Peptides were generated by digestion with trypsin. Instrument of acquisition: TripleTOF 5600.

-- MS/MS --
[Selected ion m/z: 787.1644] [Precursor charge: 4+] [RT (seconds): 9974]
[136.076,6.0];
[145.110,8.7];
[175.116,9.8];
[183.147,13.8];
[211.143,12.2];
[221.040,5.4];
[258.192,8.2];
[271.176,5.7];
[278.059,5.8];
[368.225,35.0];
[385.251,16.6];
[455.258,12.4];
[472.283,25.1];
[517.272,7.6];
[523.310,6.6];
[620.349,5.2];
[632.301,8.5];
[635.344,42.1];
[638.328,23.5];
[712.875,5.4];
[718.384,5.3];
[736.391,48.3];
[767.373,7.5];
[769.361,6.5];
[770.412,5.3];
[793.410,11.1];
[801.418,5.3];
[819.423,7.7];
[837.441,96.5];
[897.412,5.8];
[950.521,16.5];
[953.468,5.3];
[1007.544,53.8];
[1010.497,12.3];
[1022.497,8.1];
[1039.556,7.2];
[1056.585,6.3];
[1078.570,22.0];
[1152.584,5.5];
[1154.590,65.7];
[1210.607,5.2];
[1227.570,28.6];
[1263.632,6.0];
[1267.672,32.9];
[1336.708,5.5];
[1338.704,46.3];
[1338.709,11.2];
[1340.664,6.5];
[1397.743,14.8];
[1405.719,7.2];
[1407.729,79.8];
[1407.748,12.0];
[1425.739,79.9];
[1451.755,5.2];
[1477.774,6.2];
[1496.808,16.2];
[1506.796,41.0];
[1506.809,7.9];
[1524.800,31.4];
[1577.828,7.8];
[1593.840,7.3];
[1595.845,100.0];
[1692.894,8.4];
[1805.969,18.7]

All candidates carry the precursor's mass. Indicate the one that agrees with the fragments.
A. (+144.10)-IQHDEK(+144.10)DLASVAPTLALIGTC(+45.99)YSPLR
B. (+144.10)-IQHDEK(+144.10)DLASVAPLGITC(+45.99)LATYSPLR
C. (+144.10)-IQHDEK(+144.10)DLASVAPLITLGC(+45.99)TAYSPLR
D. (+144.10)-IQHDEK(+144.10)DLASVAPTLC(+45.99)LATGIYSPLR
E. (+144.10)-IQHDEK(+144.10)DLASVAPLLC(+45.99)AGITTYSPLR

Answer: E
The counts of b and y ions that match are 15 for A, 18 for B, 18 for C, 15 for D and 24 for E.

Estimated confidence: near certain
Assignments: 175.116 y1 | 385.251 y3 | 472.283 y4 | 635.344 y5 | 736.391 y6 | 837.441 y7 | 950.521 y8 | 1007.544 y9 | 1078.570 y10 | 1227.570 y11 | 1340.664 y12 | 258.192 b1 | 523.310 b3 | 638.328 b4 | 767.373 b5 | 1039.556 b6 | 1154.590 b7 | 1267.672 b8 | 1338.709 b9 | 1425.739 b10 | 1524.800 b11 | 1595.845 b12 | 1692.894 b13 | 1805.969 b14 | 770.412 b19+++ | 271.176 y2-NH3 | 368.225 y3-NH3 | 455.258 y4-NH3 | 718.384 y6-H2O | 819.423 y7-H2O | 1407.748 b10-H2O | 1506.809 b11-H2O | 1577.828 b12-H2O | 1397.743 a10 | 1496.808 a11 | 183.147 PL-CO internal | 211.143 PL internal | 221.040 C(+45.99)A internal | 278.059 C(+45.99)AG internal | 136.076 Imm-Y